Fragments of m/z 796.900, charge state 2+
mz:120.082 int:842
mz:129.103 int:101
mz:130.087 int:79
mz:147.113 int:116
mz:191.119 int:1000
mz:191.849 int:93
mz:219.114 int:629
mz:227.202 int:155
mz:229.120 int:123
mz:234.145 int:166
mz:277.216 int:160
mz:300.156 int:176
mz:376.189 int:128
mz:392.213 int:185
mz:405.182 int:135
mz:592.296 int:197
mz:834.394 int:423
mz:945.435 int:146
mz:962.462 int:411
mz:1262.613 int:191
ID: AFLDALQNQAEASSK [very high]
Theoretical neutral mass: 1591.7842 Da | Explained intensity: 87% | Observed mass: 1591.785 Da | Order not fixed by the main ion series: A1-F2, L3-L6, N8-Q9, A10-E11, A12-S13
Ions assigned:
120.08	imm(F)
129.10	y1-H2O
130.09	y1-NH3
147.11	y1
191.12	a2
219.11	b2
229.12	internal LD
234.15	y2
300.16	internal LDA
376.19	internal FLD
392.21	y4
592.30	y6
834.39	y8
945.44	y9-NH3
962.46	y9

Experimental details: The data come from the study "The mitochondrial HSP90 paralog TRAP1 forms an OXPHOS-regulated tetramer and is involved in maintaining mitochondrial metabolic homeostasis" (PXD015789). The sample is from Homo sapiens. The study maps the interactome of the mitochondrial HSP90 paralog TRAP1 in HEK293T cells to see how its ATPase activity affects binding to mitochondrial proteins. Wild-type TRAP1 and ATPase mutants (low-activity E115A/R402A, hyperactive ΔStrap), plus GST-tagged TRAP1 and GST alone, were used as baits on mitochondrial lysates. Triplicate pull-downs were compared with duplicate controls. Experimental condition: strain: HEK293T; material: mitochondrial lysate pull-down; treatment: bait: TRAP1 wild type. The digestion used trypsin. Which instrument and fragmentation? Q Exactive and HCD.